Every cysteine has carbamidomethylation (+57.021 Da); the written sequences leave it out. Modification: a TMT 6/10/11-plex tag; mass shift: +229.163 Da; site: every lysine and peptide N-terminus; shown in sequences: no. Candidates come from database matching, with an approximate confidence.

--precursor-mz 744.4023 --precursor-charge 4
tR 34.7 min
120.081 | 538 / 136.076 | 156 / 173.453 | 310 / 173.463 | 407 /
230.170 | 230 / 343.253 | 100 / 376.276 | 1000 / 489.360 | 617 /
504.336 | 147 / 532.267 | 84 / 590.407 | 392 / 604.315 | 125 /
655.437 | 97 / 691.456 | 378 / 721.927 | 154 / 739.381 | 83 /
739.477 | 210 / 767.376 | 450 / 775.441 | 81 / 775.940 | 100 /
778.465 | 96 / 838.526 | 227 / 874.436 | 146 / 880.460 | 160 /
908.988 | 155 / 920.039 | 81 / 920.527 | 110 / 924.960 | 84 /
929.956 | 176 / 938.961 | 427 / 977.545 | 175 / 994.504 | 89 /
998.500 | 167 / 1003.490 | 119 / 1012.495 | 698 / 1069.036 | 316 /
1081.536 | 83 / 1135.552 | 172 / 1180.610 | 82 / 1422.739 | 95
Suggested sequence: SEGTYLNSVIESHTEFIFTTIK [99%]
Mods: only the fixed ones
Calculated mass: 2973.5741 Da
Precursor mass error: +2.0 ppm
Protein: Isoleucine--tRNA ligase, cytoplasmic (IARS1, P41252)
Position in protein: 1017-1038
Species: Homo sapiens
Neutral mass: 2973.580 Da
Peak assignments:
m/z 120.081: imm. F
m/z 136.076: imm. Y
m/z 230.170: cleaved tag
m/z 376.276: y1
m/z 489.360: y2
m/z 590.407: y3
m/z 604.315: b4
m/z 691.456: y4
m/z 739.381: a5
m/z 767.376: b5
m/z 838.526: y5
m/z 874.436: b14 2+
m/z 880.460: b6
m/z 929.956: b15-H2O 2+
m/z 938.961: b15 2+
m/z 994.504: b7
m/z 1003.490: b16-H2O 2+
m/z 1012.495: b16 2+
m/z 1069.036: b17 2+
m/z 1081.536: b8
m/z 1180.610: b9
m/z 1422.739: b11

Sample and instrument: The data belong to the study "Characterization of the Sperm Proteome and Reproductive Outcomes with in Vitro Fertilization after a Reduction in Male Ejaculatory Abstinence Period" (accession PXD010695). The specimen is from Homo sapiens. Recorded for this sample: material: sperm from semen; clinical group: normal. Proteins were cut into peptides with trypsin. Fragmentation: HCD; instrument: Orbitrap Fusion.